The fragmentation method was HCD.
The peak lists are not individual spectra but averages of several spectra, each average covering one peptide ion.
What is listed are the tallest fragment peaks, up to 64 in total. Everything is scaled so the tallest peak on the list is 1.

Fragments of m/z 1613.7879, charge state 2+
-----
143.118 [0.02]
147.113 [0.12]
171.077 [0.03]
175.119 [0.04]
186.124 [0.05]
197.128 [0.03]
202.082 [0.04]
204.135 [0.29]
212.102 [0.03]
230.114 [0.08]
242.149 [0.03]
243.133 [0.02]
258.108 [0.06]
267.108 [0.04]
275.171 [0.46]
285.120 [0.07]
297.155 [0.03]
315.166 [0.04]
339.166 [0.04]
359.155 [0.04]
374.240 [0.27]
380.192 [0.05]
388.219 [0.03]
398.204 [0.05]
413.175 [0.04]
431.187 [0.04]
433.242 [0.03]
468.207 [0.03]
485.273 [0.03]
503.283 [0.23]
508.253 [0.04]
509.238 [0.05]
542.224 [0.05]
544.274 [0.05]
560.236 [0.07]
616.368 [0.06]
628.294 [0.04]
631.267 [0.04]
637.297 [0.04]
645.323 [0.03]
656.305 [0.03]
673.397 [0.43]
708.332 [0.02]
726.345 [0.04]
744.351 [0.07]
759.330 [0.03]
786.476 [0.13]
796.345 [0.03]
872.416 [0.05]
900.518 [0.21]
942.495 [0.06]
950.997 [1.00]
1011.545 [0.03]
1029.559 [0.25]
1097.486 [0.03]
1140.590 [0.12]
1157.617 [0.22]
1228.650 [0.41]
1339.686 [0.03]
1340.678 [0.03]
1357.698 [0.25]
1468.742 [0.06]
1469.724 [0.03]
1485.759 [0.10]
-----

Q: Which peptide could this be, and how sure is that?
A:
1. C(+57.02)EFDNVLLTPHIGGSTQEAQENIGLEVAGK [high, 99%]

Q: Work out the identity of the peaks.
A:
275.171: y3
1228.650: y12
204.135: y2
374.240: y4
1357.698: y13
1029.559: y10
503.283: y5
1157.617: y11
900.518: y9
786.476: y8
147.113: y1
1140.590: y11-NH3
1485.759: y14
230.114: int(TQ)
616.368: y6
1468.742: y14-NH3
258.108: int(QE)
186.124: y2-H2O
359.155: int(TQE)
315.166: int(IGGS)
202.082: int(GGS)
1340.678: y13-NH3
1339.686: y13-H2O
1469.724: y14-NH3 isotope
1011.545: y10-H2O
212.102: int(TQ-H2O)
485.273: y5-H2O
243.133: int(LE)

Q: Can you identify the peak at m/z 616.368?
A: The identity of the m/z 616.368 peak is y6: the last 6 residues (LEVAGK), charge 1+.

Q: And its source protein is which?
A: D-3-phosphoglycerate dehydrogenase (serA, P0A9T0), residues 282 to 311.

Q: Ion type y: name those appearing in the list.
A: y1, y2, y3, y4, y5, y6, y8, y9, y10, y11, y12, y13 and y14.